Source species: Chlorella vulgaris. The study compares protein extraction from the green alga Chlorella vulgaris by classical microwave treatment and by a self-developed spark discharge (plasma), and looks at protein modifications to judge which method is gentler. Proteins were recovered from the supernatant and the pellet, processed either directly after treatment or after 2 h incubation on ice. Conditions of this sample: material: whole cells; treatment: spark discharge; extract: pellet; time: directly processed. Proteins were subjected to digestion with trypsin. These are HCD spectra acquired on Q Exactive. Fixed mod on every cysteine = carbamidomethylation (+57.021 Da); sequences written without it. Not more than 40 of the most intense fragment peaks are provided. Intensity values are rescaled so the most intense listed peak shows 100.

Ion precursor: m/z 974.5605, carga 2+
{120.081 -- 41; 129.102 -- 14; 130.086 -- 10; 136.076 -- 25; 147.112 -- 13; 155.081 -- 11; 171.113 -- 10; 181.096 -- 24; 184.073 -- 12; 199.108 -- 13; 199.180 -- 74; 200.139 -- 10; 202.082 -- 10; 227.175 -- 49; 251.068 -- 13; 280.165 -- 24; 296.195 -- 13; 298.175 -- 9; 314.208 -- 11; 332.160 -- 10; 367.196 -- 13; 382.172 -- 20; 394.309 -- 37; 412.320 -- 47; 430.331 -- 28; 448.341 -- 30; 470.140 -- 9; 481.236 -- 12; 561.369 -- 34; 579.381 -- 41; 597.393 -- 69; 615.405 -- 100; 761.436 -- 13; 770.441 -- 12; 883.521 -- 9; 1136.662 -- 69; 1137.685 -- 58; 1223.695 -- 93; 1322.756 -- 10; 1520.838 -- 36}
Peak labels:
y1 +K 147.112
y6 770.441
y7 +I 883.521
y10 +PGV 1136.662
y11 +S 1223.695
y12 +V 1322.756
y14 +PT 1520.838
b2 +II 227.175
b3 +S 314.208
y1-H2O 129.102
y1-NH3 130.086
b3-H2O 296.195
a2 199.180
internal PTV-H2O 280.165
internal PTV 298.175
imm(F) 120.081
imm(Y) 136.076
Ranking:
#1 IISNPTVSPGVIFSYILK | very likely
Modifications: none
Elemental formula: C93H150N20O25
Theoretical neutral mass: 1947.1081 Da
Explained intensity: 45%
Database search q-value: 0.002
Observed mass: 1947.106 Da
Order not shown by the fragments: P5-T6, P9-V11, F13-L17